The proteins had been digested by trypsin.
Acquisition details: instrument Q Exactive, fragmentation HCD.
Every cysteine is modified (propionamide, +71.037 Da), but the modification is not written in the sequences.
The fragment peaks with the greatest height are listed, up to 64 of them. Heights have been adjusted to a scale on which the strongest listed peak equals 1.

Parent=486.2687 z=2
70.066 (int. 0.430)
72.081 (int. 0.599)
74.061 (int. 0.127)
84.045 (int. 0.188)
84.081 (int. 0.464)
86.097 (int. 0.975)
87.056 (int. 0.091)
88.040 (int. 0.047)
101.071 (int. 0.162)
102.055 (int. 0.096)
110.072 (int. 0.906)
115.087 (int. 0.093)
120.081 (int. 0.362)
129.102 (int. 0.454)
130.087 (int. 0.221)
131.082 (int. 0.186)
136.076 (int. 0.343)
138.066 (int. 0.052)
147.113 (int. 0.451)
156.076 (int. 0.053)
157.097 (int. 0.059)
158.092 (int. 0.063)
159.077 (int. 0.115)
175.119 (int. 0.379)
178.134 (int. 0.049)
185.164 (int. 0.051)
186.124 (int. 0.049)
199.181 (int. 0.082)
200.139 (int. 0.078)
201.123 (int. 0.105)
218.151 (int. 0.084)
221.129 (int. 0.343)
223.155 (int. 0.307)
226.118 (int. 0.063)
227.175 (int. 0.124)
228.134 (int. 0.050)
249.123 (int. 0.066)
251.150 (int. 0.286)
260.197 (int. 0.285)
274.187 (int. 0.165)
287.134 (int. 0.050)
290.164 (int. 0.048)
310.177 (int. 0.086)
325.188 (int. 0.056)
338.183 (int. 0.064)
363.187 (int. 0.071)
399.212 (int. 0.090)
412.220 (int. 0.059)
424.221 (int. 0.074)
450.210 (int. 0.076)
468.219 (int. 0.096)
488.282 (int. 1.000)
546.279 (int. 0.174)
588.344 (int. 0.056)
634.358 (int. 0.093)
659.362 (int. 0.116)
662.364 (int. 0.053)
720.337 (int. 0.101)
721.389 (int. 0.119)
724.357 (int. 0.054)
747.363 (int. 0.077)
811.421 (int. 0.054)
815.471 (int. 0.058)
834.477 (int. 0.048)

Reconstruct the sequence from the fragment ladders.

Neutral precursor mass: 970.523 Da, from m/z 486.2687 at charge 2+.

The y ions, taken from the C-terminus, build up from water plus a proton (19.018):
y1 147.113: +128.095 = K
y2 310.177: +163.064 = Y
y3 424.221: +114.044 = N
y5 634.358: +210.137 = a gap consistent with L/I + P
y6 721.389: +87.031 = S
y7 834.477: +113.088 = L/I
Intact peptide (MH+) less the final y ion: 137.05 = H

From the N-terminus, the b series, with one proton (1.007) as its origin:
b2 251.150: +250.143 = a gap consistent with H + L/I
b3 338.183: +87.033 = S
b? 662.364: +324.181 = a gap, not read here
The gap from the last b ion to the whole peptide (MH+, less water) is 291.16, which corresponds to a gap consistent with K + Y

Reading, N- to C-terminus: HLS[210.137 Da]NYK (unresolved stretches are given as masses). L is written for L/I.

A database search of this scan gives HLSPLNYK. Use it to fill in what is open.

Gap 210.137 -> PL (210.137)
The whole peptide comes to 970.524 Da, against 970.523 measured.

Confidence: 99%
Ion assignments: 86.097: immonium L/I | 110.072: immonium H | 84.081: immonium K-NH3 | 129.102: y1-H2O | 147.113: y1 | 70.066: immonium P | 136.076: immonium Y | 223.155: a2 | 251.150: b2 | 130.087: y1-NH3 | 721.389: y6 | 634.358: y5 | 87.056: immonium N | 310.177: y2 | 424.221: y3 | 338.183: b3 | 412.220: int. SPLN | 325.188: int. PLN | 662.364: b6 | 834.477: y7